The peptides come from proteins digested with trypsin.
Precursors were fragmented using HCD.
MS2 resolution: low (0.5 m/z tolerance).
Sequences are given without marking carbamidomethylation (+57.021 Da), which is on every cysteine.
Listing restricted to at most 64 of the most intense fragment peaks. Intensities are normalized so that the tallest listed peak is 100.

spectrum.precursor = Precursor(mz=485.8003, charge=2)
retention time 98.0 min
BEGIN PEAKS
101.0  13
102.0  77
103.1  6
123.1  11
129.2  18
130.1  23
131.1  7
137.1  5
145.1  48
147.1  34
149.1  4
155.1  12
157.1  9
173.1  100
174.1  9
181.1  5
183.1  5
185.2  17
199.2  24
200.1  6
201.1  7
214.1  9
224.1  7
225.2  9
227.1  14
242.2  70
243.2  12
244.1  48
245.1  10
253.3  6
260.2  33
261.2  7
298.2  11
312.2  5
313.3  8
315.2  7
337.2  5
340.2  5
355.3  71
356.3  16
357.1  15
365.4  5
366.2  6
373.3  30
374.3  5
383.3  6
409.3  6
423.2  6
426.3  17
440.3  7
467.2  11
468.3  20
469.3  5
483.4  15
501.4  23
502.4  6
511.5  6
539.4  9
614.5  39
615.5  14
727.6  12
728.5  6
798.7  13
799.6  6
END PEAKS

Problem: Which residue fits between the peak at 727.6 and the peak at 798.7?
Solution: The separation is 71.1, consistent with alanine (A) at residue mass 71.0.

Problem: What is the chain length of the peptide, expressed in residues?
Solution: Number of residues: 8.

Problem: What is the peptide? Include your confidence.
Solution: [Carbamyl]-EALLQLLK (0.90)

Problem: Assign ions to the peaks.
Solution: 130.1 = y1-NH3; 145.1 = a1; 147.1 = y1; 173.1 = b1; 242.2 = y2-H2O; 244.1 = b2; 260.2 = y2; 340.2 = b3-NH3; 355.3 = y3-H2O; 373.3 = y3; 374.3 = y3 13C; 483.4 = y4-H2O; 501.4 = y4; 502.4 = y4 13C; 614.5 = y5; 615.5 = y5 13C; 727.6 = y6; 728.5 = y6 13C; 798.7 = y7; 799.6 = y7 13C

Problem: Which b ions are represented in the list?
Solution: b1 and b2.

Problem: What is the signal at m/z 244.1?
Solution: The identity of the m/z 244.1 peak is b2: the first 2 residues (EA), charge 1+.

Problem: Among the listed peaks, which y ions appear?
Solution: y1, y2, y3, y4, y5, y6 and y7.

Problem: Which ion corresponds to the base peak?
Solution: m/z 173.1 is b1: the first residue (E), charge 1+.